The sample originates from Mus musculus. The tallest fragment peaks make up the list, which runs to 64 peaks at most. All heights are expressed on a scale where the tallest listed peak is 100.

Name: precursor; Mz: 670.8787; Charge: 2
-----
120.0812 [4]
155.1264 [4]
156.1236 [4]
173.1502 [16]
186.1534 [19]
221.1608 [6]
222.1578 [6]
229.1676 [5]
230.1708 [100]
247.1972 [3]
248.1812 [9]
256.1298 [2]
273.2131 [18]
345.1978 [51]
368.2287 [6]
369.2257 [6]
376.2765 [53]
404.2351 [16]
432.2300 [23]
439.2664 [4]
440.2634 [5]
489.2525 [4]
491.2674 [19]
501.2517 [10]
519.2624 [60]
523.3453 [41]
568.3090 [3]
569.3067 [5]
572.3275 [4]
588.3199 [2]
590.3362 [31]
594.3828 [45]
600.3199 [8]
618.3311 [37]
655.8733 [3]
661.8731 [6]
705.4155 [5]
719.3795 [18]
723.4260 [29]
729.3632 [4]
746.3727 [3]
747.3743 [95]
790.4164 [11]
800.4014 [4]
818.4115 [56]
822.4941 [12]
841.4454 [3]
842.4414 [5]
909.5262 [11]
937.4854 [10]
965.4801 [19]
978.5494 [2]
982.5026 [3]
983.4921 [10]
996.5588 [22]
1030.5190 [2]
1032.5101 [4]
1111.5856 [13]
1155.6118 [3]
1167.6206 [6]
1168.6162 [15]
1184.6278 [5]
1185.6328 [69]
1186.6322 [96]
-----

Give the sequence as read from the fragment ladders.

In neutral form, the 2+ precursor at m/z 670.8787 has a mass of 1339.743 Da.

y ladder, read from the C-terminal end, beginning with water plus a proton (19.018):
y1 376.2765: +357.2587 = K(+229.16)
y2 523.3453: +147.0688 = F
y3 594.3828: +71.0375 = A
y4 723.4260: +129.0432 = E
y5 822.4941: +99.0681 = V
y6 909.5262: +87.0321 = S
y7 996.5588: +87.0326 = S
Taking the last y ion from MH+ leaves 344.19 = tentatively D, after taking off the terminal +229.16

b ladder as read from the N-terminus, with a proton (1.007) as the base:
b1 345.1978: +344.1905 = tentatively D, after taking off the terminal +229.16
b2 432.2300: +87.0322 = S
b3 519.2624: +87.0324 = S
b4 618.3311: +99.0687 = V
b5 747.3743: +129.0432 = E
b6 818.4115: +71.0372 = A
b7 965.4801: +147.0686 = F
From the end of the b ladder to the whole peptide (MH+, less water): 357.26 = K(+229.16)

The steps fix [344.1905]SSVEAFK[+229.1629], where a mass stands for residues that they leave open.

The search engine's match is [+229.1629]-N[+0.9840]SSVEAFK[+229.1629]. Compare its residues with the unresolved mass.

- [+229.1629]-N[+0.9840]: calculated 344.190, observed 344.1905
Peptide mass: 1339.739 Da (calculated).

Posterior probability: 99%
Fragment matches: 120.0812 imm. F, 230.1708 whole tag, 345.1978 b1, 376.2765 y1, 404.2351 a2, 432.2300 b2, 491.2674 a3, 501.2517 b3-H2O, 519.2624 b3, 523.3453 y2, 590.3362 a4, 594.3828 y3, 600.3199 b4-H2O, 618.3311 b4, 661.8731 precursor-H2O²⁺, 705.4155 y4-H2O, 719.3795 a5, 723.4260 y4, 729.3632 b5-H2O, 747.3743 b5, 790.4164 a6, 800.4014 b6-H2O, 818.4115 b6, 822.4941 y5, 909.5262 y6, 937.4854 a7, 965.4801 b7, 978.5494 y7-H2O, 996.5588 y7